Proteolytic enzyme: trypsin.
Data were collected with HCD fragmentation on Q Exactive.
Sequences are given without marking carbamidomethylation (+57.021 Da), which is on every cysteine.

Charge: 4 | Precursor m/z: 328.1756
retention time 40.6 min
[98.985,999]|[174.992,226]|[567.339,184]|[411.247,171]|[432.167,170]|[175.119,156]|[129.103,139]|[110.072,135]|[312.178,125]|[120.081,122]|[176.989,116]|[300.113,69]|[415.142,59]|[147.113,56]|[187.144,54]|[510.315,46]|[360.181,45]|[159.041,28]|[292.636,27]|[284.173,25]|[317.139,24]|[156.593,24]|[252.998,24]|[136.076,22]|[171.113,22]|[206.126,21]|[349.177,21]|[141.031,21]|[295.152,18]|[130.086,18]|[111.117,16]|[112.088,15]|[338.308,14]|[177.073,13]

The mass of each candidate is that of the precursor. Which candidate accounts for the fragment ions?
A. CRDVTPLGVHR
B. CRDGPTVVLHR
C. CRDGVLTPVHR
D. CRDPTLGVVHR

The answer is D, CRDPTLGVVHR.

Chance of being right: 99%
Peak identities: 567.339 [y5]; 411.247 [y3]; 432.167 [b3]; 175.119 [y1]; 110.072 [H immonium]; 312.178 [y2]; 300.113 [b2-NH3]; 415.142 [b3-NH3]; 510.315 [y4]; 284.173 [y5++]; 317.139 [b2]; 156.593 [y2++]; 206.126 [y3++]; 295.152 [y2-NH3]; 112.088 [R-NH3 immonium]